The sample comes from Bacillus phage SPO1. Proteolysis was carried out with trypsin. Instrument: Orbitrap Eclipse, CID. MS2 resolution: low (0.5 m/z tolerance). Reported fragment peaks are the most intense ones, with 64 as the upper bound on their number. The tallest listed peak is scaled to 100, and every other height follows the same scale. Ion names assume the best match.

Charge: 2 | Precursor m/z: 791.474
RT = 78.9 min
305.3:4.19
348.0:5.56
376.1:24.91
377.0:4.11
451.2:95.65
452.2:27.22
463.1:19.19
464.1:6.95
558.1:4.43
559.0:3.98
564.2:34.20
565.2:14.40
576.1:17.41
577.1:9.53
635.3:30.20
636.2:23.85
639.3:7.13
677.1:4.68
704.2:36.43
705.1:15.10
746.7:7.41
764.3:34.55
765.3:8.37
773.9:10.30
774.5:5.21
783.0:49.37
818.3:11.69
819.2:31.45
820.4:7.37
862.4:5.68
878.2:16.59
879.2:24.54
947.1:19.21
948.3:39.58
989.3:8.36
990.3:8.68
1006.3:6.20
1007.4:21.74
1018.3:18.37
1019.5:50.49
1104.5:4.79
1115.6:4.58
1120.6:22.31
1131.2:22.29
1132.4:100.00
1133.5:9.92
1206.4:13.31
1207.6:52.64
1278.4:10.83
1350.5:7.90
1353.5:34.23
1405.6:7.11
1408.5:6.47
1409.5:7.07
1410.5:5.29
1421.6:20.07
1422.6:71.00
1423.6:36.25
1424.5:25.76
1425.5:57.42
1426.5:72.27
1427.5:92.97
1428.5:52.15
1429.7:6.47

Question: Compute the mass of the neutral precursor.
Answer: With 1.00728 as the proton mass, (m/z − 1.00728) × 2 = 1580.933 Da.

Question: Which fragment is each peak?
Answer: 348.0 is a1, 376.1 is b1, 377.0 is b1 iso1, 451.2 is y1, 452.2 is y1 iso1, 463.1 is b2, 464.1 is b2 iso1, 558.1 is b3-H2O, 564.2 is y2, 565.2 is y2 iso1, 576.1 is b3, 635.3 is y3, 704.2 is b4, 705.1 is b4 iso1, 764.3 is y4, 765.3 is y4 iso1, 818.3 is b5, 878.2 is y5, 1006.3 is y6, 1018.3 is b7, 1206.4 is y8

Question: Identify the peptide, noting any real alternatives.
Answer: (+304.21)-ASLQNEAIK(+304.21)
Est. probability: 0.99

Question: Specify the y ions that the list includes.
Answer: y1, y2, y3, y4, y5, y6 and y8.